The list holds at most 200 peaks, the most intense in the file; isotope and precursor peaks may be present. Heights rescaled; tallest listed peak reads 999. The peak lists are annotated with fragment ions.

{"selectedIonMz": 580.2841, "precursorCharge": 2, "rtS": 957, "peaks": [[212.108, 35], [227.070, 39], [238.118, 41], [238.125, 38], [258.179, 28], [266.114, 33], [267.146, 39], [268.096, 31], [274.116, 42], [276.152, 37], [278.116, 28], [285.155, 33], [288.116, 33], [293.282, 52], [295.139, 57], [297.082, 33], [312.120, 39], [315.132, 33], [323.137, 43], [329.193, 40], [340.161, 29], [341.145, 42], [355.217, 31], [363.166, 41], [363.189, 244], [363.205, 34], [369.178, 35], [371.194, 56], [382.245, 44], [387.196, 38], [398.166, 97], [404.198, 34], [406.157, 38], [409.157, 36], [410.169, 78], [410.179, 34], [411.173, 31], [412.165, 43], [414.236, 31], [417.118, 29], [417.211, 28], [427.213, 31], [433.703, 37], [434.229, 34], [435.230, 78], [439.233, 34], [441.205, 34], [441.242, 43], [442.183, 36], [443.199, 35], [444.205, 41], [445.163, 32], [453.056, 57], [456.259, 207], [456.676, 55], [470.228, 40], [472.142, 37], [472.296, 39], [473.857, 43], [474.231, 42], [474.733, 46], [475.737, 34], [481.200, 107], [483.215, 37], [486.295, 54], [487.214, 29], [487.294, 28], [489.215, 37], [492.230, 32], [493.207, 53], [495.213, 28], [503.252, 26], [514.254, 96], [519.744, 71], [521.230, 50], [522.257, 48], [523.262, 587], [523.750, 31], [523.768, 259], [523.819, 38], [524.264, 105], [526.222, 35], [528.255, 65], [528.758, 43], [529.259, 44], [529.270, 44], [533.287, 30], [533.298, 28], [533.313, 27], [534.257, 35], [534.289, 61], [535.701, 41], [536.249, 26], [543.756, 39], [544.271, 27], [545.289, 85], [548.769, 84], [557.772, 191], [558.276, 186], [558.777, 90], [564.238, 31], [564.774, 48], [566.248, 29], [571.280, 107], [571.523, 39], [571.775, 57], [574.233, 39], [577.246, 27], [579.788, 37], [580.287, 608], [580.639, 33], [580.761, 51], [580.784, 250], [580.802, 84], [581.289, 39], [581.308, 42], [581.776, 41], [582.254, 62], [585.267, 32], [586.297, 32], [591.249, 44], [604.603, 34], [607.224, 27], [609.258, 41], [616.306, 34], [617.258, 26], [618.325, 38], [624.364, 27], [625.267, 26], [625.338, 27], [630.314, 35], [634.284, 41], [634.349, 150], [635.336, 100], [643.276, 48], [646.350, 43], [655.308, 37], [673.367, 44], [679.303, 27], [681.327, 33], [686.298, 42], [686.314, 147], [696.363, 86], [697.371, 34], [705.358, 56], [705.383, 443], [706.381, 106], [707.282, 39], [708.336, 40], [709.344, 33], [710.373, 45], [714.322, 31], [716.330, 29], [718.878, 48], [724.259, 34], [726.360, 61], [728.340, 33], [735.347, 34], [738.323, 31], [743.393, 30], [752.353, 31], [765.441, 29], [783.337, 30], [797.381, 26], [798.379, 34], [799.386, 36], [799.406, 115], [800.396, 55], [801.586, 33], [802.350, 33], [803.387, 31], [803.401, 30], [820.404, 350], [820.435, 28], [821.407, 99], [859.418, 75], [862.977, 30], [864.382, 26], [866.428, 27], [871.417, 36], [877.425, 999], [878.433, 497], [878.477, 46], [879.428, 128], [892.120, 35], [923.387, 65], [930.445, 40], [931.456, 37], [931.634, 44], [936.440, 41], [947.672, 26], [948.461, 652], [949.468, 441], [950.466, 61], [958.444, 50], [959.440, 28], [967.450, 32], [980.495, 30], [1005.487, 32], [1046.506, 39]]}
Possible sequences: no peptide assigned
Neutral mass: 1158.554 Da

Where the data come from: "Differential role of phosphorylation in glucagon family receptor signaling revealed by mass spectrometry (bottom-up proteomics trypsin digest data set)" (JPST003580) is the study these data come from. Species of origin: Homo sapiens. Sample conditions: strain: FreeStyle 293-F; material: cells; treatment: glucagon (1-29); dose: 1 µM; time: 10 min. Enzyme used for proteolysis: trypsin.